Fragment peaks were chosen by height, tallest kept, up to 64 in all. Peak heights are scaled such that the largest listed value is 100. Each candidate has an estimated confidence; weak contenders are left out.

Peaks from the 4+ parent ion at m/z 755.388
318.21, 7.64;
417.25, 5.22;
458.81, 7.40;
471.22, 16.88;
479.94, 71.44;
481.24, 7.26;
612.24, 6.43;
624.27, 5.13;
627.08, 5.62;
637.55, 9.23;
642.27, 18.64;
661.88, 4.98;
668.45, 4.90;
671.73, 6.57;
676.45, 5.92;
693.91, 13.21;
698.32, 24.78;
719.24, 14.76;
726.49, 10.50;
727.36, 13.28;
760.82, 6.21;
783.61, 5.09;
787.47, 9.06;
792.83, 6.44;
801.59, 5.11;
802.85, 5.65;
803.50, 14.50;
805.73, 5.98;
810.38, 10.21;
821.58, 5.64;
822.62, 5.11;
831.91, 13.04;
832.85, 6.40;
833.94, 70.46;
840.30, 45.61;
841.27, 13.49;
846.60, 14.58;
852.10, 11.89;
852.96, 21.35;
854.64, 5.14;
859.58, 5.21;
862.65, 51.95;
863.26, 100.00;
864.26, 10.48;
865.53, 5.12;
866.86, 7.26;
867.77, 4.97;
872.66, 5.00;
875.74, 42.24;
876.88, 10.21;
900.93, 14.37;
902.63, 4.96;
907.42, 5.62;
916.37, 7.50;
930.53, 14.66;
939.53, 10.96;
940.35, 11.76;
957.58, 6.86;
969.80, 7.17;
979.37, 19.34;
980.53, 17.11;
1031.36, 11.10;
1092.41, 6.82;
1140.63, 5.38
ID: DDSFFKC(+57.02)IQKAYEILSDPVRRRQF
How sure: probable
Mods: carbamidomethylation on C7
Formula: C135H208N38O39S
Monoisotopic mass: 3017.5182 Da
Intensity explained: 25%
Taxon: Schizosaccharomyces pombe
Precursor neutral mass: 3017.523 Da
Residues whose order the peaks leave open: D1-S3, K6-Q9, Y12-E13, L15-D17, P18-F24
Assigned peaks:
479.94  y7^2
637.55  y10^2
693.91  y11^2
840.30  y13^2
875.74  y14^2
939.53  y15^2
803.50  y19^3
318.21  b3
612.24  b5
1031.36  b17^2

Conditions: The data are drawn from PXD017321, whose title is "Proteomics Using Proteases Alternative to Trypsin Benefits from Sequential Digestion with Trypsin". Sample organism: Schizosaccharomyces pombe OY26. Conditions of this sample: strain: oy26; material: whole cell lysate; extract: in-gel digest with AspN. The digest was prepared with Asp-N. Run on LTQ Orbitrap Elite, fragmented with CID. MS2 resolution: low (0.5 m/z tolerance).